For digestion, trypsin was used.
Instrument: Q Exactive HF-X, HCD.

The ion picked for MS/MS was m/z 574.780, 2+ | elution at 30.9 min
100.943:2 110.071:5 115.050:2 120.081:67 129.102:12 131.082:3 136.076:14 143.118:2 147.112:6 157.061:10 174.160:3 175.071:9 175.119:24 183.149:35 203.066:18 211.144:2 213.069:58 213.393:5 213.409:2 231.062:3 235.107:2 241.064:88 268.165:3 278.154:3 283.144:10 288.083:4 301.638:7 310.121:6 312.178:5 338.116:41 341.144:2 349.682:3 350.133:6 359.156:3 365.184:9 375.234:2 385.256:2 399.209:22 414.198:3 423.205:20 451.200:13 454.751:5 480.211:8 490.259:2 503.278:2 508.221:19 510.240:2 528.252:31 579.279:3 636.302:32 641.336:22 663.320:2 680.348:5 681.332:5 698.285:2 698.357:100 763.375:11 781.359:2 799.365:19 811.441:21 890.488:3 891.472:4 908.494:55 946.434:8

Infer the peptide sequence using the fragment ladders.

A precursor at m/z 574.780 with charge 2+ means a neutral mass of 1147.545 Da.

Here is the y series, read from the C-terminus and starting from water plus a proton (19.018):
y1 175.119: +156.101 = R
y2 312.178: +137.059 = H
y3 399.209: +87.031 = S
y4 528.252: +129.043 = E
y5 641.336: +113.084 = L/I
y6 698.357: +57.021 = G
y7 811.441: +113.084 = L/I
y8 908.494: +97.053 = P
The last y ion falls 240.06 short of MH+, which corresponds to a gap of unknown composition

Series: b; read from: N-terminus; start: a proton (1.007):
b 241.064: +240.057 = a gap of unknown composition
b 338.116: +97.052 = P
b 451.200: +113.084 = L/I
b 508.221: +57.021 = G

These steps get as far as <240.057>PLGLESHR, leaving the gaps open. Leu and Ile weigh the same, so both are written L.

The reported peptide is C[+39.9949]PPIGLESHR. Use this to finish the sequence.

240.057: C[+39.9949]P, 240.057 by calculation
The peptide's calculated mass is 1147.544 Da.

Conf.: good
Annotation: 110.071 imm(H), 175.119 y1+, 183.149 int PI-CO, 211.144 int PI, 213.069 a2+, 241.064 b2+, 268.165 int PIG, 310.121 a3+, 312.178 y2+, 338.116 b3+, 349.682 y6++, 399.209 y3+, 423.205 a4+, 451.200 b4+, 454.751 y8++, 503.278 y9++, 508.221 b5+, 510.240 y4-H2O+, 528.252 y4+, 641.336 y5+, 680.348 y6-H2O+, 681.332 y6-NH3+, 698.357 y6+, 811.441 y7+, 890.488 y8-H2O+, 891.472 y8-NH3+, 908.494 y8+